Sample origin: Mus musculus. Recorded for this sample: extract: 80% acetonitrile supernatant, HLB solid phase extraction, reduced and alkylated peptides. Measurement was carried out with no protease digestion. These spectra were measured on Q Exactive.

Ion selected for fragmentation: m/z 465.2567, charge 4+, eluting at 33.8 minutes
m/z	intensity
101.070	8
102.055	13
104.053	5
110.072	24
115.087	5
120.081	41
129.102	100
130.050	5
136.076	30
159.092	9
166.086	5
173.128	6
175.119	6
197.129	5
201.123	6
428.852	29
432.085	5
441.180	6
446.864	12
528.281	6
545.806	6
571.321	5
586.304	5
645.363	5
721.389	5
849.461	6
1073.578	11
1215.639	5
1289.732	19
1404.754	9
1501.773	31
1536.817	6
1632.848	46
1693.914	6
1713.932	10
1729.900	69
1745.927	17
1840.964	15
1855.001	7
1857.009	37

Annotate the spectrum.
imm(Q)	101.070
imm(E)	102.055
imm(M)	104.053
imm(F)	120.081
y1	166.086
int PPMD	441.180
y9^2	545.806
y11^2	645.363
y6	721.389
y7	849.461
y9-17	1073.578
y11	1289.732
y12	1404.754
y14	1632.848
y15	1729.900

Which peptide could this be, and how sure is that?
KPPMDAKQIQEARKAF
Confidence in the match: 99%